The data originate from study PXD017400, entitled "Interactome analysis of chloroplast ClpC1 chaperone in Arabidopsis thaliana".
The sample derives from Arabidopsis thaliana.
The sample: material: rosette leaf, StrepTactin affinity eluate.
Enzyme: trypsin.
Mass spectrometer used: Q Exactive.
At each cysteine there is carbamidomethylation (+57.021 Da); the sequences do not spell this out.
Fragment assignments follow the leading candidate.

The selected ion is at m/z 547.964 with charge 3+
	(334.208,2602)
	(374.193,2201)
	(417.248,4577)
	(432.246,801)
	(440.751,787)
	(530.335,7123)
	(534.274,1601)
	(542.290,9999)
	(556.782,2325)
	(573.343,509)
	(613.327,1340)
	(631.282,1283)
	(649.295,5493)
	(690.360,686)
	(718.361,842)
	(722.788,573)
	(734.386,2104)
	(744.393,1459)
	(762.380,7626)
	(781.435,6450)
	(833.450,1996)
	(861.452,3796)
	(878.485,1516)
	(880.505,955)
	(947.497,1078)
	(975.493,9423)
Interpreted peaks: 417.248 [y3+ +IER], 530.335 [y4+ +L], 781.435 [y6+ +NH], 880.505 [y7+ +V], 440.751 [y7++], 649.295 [b5+], 762.380 [b6+ +L], 861.452 [b7+ +V], 975.493 [b8+ +N], 556.782 [b9++ +H], 613.327 [b10++ +L], 734.386 [b12++ +IE], 432.246 [y7-NH3++], 631.282 [b5-H2O+], 833.450 [a7+], 947.497 [a8+], 542.290 [precursor-NH3+++], 534.274 [internal-RFET]
Suggested sequence: [+27.9949]-SRFETLVNHLIER [30%]; else S[+27.9949]RFETLVNHLIER [30%]; else SRFET[+27.9949]LVNHLIER [25%]; else none of these [15%]
Neutral mass: 1640.870 Da